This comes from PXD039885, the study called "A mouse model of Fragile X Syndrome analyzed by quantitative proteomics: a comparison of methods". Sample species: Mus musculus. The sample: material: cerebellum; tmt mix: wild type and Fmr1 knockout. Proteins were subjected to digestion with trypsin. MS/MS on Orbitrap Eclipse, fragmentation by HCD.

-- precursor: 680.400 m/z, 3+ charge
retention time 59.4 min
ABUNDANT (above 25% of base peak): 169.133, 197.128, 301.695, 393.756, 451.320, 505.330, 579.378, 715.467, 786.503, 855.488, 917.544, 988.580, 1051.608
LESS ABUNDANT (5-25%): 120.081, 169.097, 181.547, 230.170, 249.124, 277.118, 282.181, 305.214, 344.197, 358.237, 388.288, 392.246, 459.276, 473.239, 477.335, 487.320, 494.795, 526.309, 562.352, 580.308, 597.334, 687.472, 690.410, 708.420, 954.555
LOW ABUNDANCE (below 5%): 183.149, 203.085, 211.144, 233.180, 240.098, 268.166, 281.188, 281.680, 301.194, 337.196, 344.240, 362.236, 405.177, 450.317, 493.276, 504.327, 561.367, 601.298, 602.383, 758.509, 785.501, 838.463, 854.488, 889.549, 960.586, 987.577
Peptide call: (tmtpro)-SIPLAMAPVFEQK(tmtpro) (99%)
Modified residues: a TMTpro tag on the N-terminus and a TMTpro tag on K13; Formula: C82[13C]14H157N17[15N]4O24S; Bond coverage: 12 of 12; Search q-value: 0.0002; Precursor neutral mass: 2038.178 Da
Fragment matches: 120.08 [imm F], 169.10 [AP internal], 169.13 [PV-CO internal], 183.15 [IP-CO internal], 197.13 [PV internal], 203.09 [AM internal], 211.14 [IP internal], 249.12 [FE-CO internal], 268.17 [APV internal], 277.12 [FE internal], 281.68 [y2-NH3(2+)], 282.18 [PLA internal], 305.21 [tag ion], 344.20 [PVF internal], 392.25 [b1], 405.18 [FEQ internal], 451.32 [y1], 473.24 [PVFE internal], 477.34 [a2], 487.32 [b2-H2O], 505.33 [b2], 526.31 [y6(2+)], 561.37 [y2-H2O], 562.35 [y2-NH3], 579.38 [y2], 601.30 [PVFEQ internal], 602.38 [b3], 687.47 [a4], 690.41 [y3-H2O], 708.42 [y3], 715.47 [b4], 758.51 [a5], 786.50 [b5], 838.46 [y4-NH3], 855.49 [y4], 889.55 [a6], 917.54 [b6], 954.56 [y5], 960.59 [a7], 988.58 [b7], 1051.61 [y6]